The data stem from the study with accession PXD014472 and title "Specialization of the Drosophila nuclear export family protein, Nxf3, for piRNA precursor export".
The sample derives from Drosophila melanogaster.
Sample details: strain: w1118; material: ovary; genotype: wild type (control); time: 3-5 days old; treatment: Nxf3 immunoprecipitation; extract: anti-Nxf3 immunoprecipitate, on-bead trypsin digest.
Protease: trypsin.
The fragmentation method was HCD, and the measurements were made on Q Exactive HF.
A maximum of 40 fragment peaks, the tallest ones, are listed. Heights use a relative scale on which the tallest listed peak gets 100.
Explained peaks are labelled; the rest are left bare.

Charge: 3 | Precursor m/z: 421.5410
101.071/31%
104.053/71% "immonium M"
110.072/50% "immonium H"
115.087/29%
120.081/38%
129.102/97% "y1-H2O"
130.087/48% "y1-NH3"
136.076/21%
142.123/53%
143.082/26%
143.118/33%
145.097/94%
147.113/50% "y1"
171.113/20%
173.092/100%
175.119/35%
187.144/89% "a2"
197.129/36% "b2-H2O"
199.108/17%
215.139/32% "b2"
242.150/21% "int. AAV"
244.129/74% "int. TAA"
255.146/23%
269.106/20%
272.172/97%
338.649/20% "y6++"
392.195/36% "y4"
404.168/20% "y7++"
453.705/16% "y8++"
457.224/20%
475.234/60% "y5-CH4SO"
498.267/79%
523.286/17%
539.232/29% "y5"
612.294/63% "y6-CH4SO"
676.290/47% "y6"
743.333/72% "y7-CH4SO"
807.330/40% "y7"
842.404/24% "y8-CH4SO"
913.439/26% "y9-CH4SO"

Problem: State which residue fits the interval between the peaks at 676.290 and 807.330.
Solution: Gap: 131.040 | Match: methionine (M) | Residue mass: 131.040

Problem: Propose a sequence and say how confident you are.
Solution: ITAAVMHM[Oxidation]GGMK
Conf.: probable

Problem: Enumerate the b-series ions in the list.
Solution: b2.

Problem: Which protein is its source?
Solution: Myosin heavy chain, muscle (Mhc, P05661), residues 351 to 362 (other genes whose proteins hold it: 2).

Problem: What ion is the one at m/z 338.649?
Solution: For m/z 338.649, the assignment is y6++: the last 6 residues (HMGGMK), charge 2+.